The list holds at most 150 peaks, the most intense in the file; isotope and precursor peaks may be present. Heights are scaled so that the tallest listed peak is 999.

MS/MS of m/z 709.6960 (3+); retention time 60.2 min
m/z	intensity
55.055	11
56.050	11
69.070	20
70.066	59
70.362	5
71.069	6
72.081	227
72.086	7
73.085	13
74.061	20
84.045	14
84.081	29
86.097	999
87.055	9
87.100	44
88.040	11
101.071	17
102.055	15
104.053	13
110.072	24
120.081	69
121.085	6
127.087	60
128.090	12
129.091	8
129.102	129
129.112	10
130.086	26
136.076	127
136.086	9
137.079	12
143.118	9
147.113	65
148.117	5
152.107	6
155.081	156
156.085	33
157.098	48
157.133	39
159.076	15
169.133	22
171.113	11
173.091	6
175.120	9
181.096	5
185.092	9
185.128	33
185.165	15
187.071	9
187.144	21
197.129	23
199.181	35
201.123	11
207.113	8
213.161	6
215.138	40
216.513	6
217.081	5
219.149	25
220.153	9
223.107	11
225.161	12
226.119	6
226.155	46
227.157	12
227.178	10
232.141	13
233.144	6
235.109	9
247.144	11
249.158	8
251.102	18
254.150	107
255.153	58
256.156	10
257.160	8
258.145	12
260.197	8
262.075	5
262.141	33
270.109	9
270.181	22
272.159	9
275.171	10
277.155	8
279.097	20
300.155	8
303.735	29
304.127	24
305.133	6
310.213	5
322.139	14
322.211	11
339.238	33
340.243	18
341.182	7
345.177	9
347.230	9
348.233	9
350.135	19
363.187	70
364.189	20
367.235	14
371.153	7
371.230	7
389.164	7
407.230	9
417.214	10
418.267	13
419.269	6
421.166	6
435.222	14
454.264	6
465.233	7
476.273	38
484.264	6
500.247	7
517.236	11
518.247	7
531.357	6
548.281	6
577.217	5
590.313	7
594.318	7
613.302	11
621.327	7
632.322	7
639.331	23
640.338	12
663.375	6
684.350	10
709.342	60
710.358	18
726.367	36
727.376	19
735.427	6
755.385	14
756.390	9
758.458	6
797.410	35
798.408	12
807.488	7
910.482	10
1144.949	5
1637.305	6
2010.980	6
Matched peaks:
  147.11 y1
  74.06 y1++
  262.14 y2
  363.19 y3
  476.27 y4
  639.33 y5
  726.37 y6
  797.41 y7
  910.48 y8
  247.14 b2
  613.30 b5
  684.35 b6
  755.39 b7
  517.24 b9++
  129.10 y1-H2O
  130.09 y1-NH3
  345.18 y3-H2O
  173.09 y3-H2O++
  621.33 y5-H2O
  2010.98 y18-NH3
  219.15 a2
  157.13 internal AL-CO
  159.08 internal AS
  185.13 internal AL
  187.07 internal DA
  187.14 internal LT-CO
  197.13 internal LT-H2O
  207.11 internal AY-CO
  215.14 internal LT
  217.08 internal TD
  223.11 internal SY-CO
  235.11 internal AY
  249.16 internal YL-CO
  251.10 internal SY
  254.15 internal IAS-H2O
  272.16 internal IAS
  277.16 internal YL
  279.10 internal YD
  300.16 internal DAL
  304.13 internal ASY-H2O
  322.14 internal ASY
  350.14 internal AYD
  364.19 internal SYL
  435.22 internal IASY
  465.23 internal SYLT
  72.08 imm(V)
  84.05 imm(Q-NH3)
  84.08 imm(K-NH3)
  86.10 imm(L/I)
  88.04 imm(D)
  101.07 imm(Q)
  110.07 imm(H)
  120.08 imm(F)
  136.08 imm(Y)
  73.09 imm(V) isotope
  87.10 imm(L/I) isotope
  121.09 imm(F) isotope
  137.08 imm(Y) isotope
  148.12 y1 isotope
  220.15 a2 isotope
  305.13 internal ASY-H2O isotope
  640.34 y5 isotope
  727.38 y6 isotope
  756.39 b7 isotope
  798.41 y7 isotope
Call: VFQHTAAYDALIASYLTDK - 0.99
PTMs: none; Chemical formula: C98H147N23O30; Calculated monoisotopic mass: 2126.0684 Da; Explained intensity: 69%; Backbone bonds with an ion: 13 of 18; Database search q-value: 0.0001; Species: Fructobacillus tropaeoli; Residues whose order the peaks leave open: V1-F2, Q3-T5, Y8-D9, A10-L11

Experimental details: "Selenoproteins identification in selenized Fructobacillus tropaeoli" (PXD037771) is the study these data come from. Sample origin: Fructobacillus tropaeoli. Proteolysis was carried out with trypsin. Acquired on Q Exactive HF with HCD.